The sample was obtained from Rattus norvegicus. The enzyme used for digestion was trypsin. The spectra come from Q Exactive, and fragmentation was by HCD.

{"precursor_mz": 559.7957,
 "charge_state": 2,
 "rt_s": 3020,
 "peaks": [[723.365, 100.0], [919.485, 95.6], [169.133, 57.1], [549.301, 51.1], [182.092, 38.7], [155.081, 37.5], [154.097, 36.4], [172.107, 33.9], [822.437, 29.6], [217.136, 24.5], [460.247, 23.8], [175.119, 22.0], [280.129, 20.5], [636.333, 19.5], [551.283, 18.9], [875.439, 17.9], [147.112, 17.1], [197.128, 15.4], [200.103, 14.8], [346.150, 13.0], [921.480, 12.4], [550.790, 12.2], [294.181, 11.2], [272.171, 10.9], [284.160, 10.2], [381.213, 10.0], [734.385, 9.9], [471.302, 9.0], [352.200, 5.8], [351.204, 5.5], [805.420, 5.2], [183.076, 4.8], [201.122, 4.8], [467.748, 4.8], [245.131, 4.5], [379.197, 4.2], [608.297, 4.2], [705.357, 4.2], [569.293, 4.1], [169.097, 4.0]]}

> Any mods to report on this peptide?
No modification to report.

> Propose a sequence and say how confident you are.
QAPVSSPASFK - 0.99

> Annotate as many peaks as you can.
147.11 is y1, 294.18 is y2, 381.21 is y3, 549.30 is y5, 636.33 is y6, 723.37 is y7, 822.44 is y8, 919.49 is y9, 460.25 is y9++, 200.10 is b2, 705.36 is y7-H2O, 182.09 is b2-H2O, 183.08 is b2-NH3, 280.13 is b3-NH3, 379.20 is b4-NH3, 172.11 is a2, 550.79 is prec-H2O++, 551.28 is prec-NH3++, 169.10 is int AP, 169.13 is int PV-CO, 197.13 is int PV, 284.16 is int PVS

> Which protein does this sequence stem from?
E3 SUMO-protein ligase RanBP2 (Ranbp2, A0A8I5YC36), residues 1502 to 1512.